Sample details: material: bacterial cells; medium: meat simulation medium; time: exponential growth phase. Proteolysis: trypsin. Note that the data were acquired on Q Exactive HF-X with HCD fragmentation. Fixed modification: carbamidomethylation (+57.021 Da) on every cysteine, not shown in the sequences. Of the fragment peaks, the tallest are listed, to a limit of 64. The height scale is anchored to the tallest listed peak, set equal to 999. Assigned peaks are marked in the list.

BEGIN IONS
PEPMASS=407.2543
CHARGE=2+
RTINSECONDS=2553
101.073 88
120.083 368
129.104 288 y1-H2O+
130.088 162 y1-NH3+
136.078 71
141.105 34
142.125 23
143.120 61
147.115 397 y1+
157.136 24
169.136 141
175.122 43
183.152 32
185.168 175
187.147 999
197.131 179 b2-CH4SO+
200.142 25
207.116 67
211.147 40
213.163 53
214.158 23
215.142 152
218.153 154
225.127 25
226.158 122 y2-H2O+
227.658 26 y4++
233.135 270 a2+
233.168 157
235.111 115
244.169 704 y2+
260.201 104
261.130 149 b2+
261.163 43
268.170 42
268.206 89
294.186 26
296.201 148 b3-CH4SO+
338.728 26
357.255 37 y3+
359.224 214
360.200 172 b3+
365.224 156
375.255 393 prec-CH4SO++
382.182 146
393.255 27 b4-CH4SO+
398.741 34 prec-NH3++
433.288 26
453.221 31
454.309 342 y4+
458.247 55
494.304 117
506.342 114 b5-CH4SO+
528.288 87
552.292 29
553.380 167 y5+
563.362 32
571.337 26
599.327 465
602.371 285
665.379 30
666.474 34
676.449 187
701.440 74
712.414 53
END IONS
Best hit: M(ox)LVPLPK
P(correct): 0.99
Elemental formula: C38H68N8O9S
Calculated monoisotopic mass: 812.4830 Da
Protein's organism: Brochothrix thermosphacta
Residues whose order the peaks leave open: M1-L2
Another precursor seems to contribute: TLAYFAK [z=2] - b2+ 215.142, y2+ 218.153, y3+ 365.224, y4+ 528.288, y5+ 599.327, y6+ 712.414